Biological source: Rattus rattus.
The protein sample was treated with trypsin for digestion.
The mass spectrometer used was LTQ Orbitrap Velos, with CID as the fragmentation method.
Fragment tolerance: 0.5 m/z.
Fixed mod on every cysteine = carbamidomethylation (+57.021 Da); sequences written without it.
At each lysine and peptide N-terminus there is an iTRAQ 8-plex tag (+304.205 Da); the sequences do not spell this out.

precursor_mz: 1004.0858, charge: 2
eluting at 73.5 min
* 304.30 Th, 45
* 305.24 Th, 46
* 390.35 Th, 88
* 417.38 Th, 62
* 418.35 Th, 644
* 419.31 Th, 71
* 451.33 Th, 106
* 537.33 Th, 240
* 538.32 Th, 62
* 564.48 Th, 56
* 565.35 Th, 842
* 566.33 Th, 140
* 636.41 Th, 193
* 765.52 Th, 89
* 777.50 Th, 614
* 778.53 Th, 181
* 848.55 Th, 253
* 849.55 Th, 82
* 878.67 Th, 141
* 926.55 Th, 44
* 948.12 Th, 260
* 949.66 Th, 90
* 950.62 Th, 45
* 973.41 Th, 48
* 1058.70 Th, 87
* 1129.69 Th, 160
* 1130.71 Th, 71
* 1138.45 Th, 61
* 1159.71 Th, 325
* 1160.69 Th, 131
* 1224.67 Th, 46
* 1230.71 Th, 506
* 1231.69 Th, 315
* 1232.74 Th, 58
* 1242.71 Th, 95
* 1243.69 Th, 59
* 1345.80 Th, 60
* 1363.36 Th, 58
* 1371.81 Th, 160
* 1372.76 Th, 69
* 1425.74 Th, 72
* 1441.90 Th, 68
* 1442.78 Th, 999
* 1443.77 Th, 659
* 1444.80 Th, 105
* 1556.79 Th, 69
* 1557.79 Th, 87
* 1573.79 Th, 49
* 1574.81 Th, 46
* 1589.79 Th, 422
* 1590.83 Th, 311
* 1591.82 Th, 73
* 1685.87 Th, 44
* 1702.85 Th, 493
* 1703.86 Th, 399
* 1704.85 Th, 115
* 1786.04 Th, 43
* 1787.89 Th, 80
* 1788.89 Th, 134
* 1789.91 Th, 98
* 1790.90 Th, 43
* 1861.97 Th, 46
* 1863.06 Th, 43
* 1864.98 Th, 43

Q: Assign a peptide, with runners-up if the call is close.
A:
  LFPDAPLALEANK	firm, 99%

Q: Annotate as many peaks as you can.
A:
390.35 → a1
418.35 → b1
419.31 → b1 isotope
451.33 → y1
537.33 → a2
565.35 → y2 or b2
636.41 → y3
765.52 → y4
777.50 → b4
778.53 → b4 isotope
848.55 → b5
849.55 → b5 isotope
878.67 → y5
949.66 → y6
950.62 → y6 isotope
1058.70 → b7
1129.69 → b8
1130.71 → b8 isotope
1159.71 → y8
1160.69 → y8 isotope
1224.67 → b9-H2O
1230.71 → y9
1231.69 → y9 isotope
1242.71 → b9
1243.69 → b9 isotope
1345.80 → y10
1371.81 → b10
1372.76 → b10 isotope
1442.78 → y11
1443.77 → y11 isotope
1556.79 → b12
1589.79 → y12
1590.83 → y12 isotope

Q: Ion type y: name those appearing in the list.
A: y1, y3, y4, y5, y6, y8, y9, y10, y11 and y12.

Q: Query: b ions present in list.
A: b1, b4, b5, b7, b8, b9, b10 and b12.

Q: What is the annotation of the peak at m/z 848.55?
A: m/z 848.55 is assigned as b5, that is, the first 5 residues (LFPDA), charge 1+.

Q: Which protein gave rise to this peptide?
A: Interleukin enhancer-binding factor 3 (Ilf3, Q9JIL3, Rattus norvegicus), residues 588 to 600.